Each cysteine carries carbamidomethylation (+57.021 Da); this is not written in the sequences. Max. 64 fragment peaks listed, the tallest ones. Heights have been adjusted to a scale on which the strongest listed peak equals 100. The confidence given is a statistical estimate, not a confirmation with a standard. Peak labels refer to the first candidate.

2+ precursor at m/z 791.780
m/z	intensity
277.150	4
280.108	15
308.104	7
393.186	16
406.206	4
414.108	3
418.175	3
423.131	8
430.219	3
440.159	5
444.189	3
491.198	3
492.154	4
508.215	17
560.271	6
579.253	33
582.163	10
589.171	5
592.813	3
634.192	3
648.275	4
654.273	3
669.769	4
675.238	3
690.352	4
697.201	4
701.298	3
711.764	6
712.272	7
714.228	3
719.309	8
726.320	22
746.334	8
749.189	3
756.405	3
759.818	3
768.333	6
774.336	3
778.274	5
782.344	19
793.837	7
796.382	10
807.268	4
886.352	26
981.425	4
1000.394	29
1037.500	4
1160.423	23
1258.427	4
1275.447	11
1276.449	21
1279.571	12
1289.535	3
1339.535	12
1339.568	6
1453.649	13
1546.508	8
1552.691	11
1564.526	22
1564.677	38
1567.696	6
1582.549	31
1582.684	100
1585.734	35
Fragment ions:
* 393.186 = y(3)
* 508.215 = y(4)
* 579.253 = y(5)
* 726.320 = y(6)
* 886.352 = y(7)
* 1000.394 = y(8)
* 1160.423 = y(9)
* 1275.447 = y(10)
* 711.764 = y(11)(2+)
* 308.104 = b(2)
* 423.131 = b(3)
* 697.201 = b(5)
* 1258.427 = y(10)-NH3
* 280.108 = a(2)
* 1582.549 = p
Sequence: CFDCNCFADSMR
Probability correct: 99%
Modified residues: only the fixed ones
Elemental formula: C62H91N19O22S4
Theoretical neutral mass: 1581.5469 Da
Explained intensity: 35%
Bond coverage: 9 of 11
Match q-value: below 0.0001
From protein: Beta-microseminoprotein-like (LOC113039699, A0A6P6J0E1)
Residues: 53-64
Neutral mass: 1581.545 Da
Stretches of unproven order: S10-R12

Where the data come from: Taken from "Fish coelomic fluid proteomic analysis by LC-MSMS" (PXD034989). For digestion, trypsin was used. Recorded on timsTOF Pro.